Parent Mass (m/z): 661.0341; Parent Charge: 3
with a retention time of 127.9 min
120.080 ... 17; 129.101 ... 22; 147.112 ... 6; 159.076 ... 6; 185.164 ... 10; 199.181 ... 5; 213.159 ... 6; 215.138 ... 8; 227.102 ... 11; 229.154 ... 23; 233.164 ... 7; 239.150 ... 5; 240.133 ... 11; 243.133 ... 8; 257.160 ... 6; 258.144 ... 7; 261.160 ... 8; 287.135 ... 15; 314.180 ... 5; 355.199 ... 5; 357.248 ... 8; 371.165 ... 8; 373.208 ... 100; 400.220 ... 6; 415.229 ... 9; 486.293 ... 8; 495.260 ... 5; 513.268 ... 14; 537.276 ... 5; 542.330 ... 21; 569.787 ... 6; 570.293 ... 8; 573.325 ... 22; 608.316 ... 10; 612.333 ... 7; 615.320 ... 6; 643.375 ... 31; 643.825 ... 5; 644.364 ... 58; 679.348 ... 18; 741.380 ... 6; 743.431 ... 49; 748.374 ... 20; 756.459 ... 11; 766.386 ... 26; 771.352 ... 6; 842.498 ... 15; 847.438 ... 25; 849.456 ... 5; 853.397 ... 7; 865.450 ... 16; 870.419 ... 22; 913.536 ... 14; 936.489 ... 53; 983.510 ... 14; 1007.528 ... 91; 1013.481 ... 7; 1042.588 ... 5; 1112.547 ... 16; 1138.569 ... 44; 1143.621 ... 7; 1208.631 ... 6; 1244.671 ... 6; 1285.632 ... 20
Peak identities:
229.154 → y2
357.248 → y3
542.330 → y5
643.375 → y6
756.459 → y7
213.159 → b2
513.268 → b5
612.333 → b6
741.380 → b7
870.419 → b8
983.510 → b9
1112.547 → b10
495.260 → b5-18
853.397 → b8-17
185.164 → a2
Best candidate: VLDNAVEELELITGQKPL, very strong
Modified residues: none; Chemical formula: C88H149N21O30; Intensity explained: 19%; Protein: Large ribosomal subunit protein uL5 (rplE, Q99S33); Location: 49-66

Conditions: organism=Staphylococcus aureus. Protein digestion was performed with trypsin. Instrument | Orbitrap Fusion Lumos.